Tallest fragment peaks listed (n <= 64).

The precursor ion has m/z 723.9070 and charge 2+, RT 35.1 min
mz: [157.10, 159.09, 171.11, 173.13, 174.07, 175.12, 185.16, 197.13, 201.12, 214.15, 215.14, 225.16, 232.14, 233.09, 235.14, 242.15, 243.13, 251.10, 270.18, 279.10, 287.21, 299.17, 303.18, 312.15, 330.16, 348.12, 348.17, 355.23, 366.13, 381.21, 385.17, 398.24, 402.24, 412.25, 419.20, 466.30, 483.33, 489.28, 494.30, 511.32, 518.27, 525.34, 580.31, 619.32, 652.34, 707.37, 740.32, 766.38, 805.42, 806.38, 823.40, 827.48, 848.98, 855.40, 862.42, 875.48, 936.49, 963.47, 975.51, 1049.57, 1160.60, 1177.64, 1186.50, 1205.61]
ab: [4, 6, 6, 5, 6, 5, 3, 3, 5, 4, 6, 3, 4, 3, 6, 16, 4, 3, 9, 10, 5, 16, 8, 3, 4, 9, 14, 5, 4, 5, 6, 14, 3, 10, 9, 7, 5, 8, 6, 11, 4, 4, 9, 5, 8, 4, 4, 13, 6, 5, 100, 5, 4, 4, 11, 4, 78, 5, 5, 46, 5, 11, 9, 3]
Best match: VGLQLLGNYSVAGR
Match probability: 0.99
Modifications: none
Calculated mass: 1445.7991 Da
Bond coverage: 12 of 13
Measured neutral mass: 1445.799 Da
Peak annotations: b2 = 157.10, int. GL = 171.11, y1 = 175.12, int. LQ-CO = 214.15, y2 = 232.14, int. YS-H2O = 233.09, int. LQ = 242.15, int. YS = 251.10, b3 = 270.18, int. GLQ = 299.17, y3 = 303.18, int. LQL = 355.23, b4-NH3 = 381.21, b4 = 398.24, y4 = 402.24, int. GLQL = 412.25, a5 = 483.33, y5 = 489.28, b5-NH3 = 494.30, b5 = 511.32, y11-H2O 2+ = 580.31, y6 = 652.34, y7 = 766.38, y8-NH3 = 806.38, y8 = 823.40, y9 = 936.49, y10 = 1049.57, y11-NH3 = 1160.60, y11 = 1177.64

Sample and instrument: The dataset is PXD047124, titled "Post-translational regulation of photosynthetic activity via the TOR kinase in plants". In terms of species, the sample is from Nicotiana benthamiana. Sample conditions: material: leaf; treatment: biotin labelling; extract: streptavidin enrichment of biotinylated proteins. Digested with trypsin. The instrument in this experiment was Q Exactive; ions were fragmented by HCD.